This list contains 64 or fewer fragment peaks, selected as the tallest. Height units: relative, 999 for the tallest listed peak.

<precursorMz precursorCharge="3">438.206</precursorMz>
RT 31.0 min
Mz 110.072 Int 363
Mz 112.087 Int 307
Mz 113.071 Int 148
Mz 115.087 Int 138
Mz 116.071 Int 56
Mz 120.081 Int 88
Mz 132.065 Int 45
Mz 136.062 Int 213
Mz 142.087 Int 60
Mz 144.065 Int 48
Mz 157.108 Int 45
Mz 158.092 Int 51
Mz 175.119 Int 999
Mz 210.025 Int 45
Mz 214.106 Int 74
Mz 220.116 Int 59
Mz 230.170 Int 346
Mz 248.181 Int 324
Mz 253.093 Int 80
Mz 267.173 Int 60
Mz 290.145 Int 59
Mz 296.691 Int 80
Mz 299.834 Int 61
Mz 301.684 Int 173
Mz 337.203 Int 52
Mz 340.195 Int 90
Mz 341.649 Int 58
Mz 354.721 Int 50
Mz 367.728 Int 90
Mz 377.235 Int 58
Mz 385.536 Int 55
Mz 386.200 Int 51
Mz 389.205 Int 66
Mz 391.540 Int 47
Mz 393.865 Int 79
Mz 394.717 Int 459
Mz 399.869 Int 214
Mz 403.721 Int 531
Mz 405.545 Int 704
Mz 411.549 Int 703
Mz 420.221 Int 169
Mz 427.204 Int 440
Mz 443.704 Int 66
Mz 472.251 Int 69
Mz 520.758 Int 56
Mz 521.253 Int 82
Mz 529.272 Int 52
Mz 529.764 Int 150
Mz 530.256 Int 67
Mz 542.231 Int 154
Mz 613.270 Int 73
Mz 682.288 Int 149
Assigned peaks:
175.12 y1 +R
290.15 y2 +D
427.20 y3 +H
214.11 y3²⁺
542.23 y4 +D
613.27 y5 +A
377.24 b1 +(tmt)-F
267.17 b2²⁺ +R
443.70 b5²⁺ +S(ph)AD
157.11 y1-H2O
158.09 y1-NH3
682.29 y6-H3PO4
341.65 y6-H3PO4²⁺
301.68 b3-H3PO4²⁺
337.20 b4-H3PO4²⁺
394.72 b5-H3PO4²⁺
520.76 b7-H3PO4²⁺
405.55 precursor-H3PO4³⁺
253.09 int(DH)
110.07 H immonium
112.09 R-NH3 immonium
120.08 F immonium
230.17 whole tag
First choice: (tmt)-FRS(ph)ADHDR (99%)
Modifications: a TMT 6/10/11-plex tag on the N-terminus and phosphorylation on S3 | Elemental formula: C49[13C]4H83N17[15N]O19P | Bond coverage: 7 of 7 | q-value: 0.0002 | Protein match: Ras/Rap GTPase-activating protein SynGAP (Syngap1, F6SEU4) | Species: Mus musculus | Neutral mass: 1311.596 Da | Residues the ladder does not order: none

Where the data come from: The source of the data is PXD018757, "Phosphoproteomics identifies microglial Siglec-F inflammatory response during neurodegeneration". Source organism: Mus musculus. Recorded for this sample: method: TMT labelled, phosphopeptide enrichment, LC-MS/MS. The peptides come from proteins digested with trypsin. The data were collected using HCD fragmentation.